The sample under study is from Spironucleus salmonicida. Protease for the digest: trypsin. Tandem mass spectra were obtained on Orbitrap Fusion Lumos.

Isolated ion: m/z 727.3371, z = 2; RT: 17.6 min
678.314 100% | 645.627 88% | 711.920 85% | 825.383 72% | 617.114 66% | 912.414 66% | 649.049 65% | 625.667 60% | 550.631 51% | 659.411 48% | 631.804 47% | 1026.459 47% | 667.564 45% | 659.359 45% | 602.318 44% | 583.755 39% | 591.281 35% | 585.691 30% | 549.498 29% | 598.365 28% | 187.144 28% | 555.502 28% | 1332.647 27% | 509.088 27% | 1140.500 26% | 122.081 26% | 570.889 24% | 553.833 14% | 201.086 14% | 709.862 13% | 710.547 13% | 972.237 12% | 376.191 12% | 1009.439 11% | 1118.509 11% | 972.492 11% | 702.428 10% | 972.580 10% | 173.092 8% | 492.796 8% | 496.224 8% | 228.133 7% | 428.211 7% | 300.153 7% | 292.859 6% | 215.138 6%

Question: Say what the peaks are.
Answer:
376.191: y3 +NSR
591.281: y5 +SQ
678.314: y6 +S
825.383: y7 +F
912.414: y8 +S
1026.459: y9 +N
1140.500: y10 +N
201.086: b2 +EA
428.211: b4 +LN
1009.439: y9-NH3
173.092: a2

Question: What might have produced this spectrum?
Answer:
#1 EALNNSFSSQNSR | 99%

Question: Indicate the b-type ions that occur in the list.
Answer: b2 and b4.

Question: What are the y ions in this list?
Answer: y3, y5, y6, y7, y8, y9 and y10.

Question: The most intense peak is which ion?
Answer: The ion y6 gives the peak at m/z 678.314; it corresponds to the last 6 residues (SSQNSR), charge 1+.

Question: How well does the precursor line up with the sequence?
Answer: Using the theoretical m/z of 727.3369, one obtains an error of +0.2 ppm.